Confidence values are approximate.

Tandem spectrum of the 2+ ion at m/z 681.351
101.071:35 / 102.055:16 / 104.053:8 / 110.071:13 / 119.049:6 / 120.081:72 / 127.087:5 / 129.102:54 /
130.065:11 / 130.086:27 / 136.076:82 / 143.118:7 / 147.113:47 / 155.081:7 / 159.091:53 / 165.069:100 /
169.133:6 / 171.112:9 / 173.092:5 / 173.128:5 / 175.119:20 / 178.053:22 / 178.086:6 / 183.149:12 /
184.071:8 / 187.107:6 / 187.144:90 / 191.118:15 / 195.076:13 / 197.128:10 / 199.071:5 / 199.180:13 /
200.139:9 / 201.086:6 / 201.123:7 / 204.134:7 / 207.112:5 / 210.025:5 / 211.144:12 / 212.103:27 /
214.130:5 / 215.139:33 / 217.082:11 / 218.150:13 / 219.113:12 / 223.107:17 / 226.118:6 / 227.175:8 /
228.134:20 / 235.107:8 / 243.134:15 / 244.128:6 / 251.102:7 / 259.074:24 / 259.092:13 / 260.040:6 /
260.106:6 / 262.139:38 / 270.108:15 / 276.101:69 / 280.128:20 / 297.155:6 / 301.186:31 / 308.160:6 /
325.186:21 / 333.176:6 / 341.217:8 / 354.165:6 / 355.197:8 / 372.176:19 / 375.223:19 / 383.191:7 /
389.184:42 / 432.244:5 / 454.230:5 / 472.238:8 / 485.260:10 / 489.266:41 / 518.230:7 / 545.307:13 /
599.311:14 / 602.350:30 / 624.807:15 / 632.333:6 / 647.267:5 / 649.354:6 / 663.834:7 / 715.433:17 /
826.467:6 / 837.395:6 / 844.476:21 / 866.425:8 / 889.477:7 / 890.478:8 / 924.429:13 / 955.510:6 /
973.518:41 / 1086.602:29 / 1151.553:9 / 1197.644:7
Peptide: M[Oxidation]QLEEIINLDK, 0.99
Modified residues: oxidation on M1; Chemical formula: C58H100N14O21S; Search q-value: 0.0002; Measured neutral mass: 1360.687 Da; Order taken from the database: M1-Q2
Labelled peaks:
Imm-Q: 101.07
Imm-E: 102.06
Imm-M: 104.05
y1-18: 129.10
y1-17: 130.09
y1: 147.11
b2-64: 212.10
y2-18: 244.13
b2-17: 259.07
y2: 262.14
b2: 276.10
b3-64: 325.19
internal IIN: 341.22
internal LEE-18: 354.17
internal LEE: 372.18
y3: 375.22
b3: 389.18
b4-64: 454.23
y4-17: 472.24
internal LEEI: 485.26
y4: 489.27
b4: 518.23
y5: 602.35
b5: 647.27
precursor-64^2+: 649.35
y6: 715.43
y7-18: 826.47
y7: 844.48
y8-18: 955.51
y8: 973.52
y9: 1086.60
y10-17: 1197.64
Further peaks fit a co-eluting peptide: YSWSFEEVDAK, charge 2, m/z 680.81; its peaks: y2 218.15, b2 251.10, y3 333.18, y4 432.24, y7 837.40, y8 924.43

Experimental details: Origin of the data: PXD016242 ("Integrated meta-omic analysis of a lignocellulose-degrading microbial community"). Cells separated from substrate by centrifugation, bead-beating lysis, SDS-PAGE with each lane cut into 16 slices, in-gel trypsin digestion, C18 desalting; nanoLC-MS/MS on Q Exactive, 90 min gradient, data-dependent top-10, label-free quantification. Sample conditions: organism: SEM1b microbial consortium (Ruminiclostridium thermocellum, Coprothermobacter proteolyticus, Methanothermobacter thermautotrophicus and others); material: cells from culture; medium: spruce cellulose medium; time: 18 h. Peptides were generated by digestion with trypsin. Note that the data were acquired on Q Exactive with HCD fragmentation.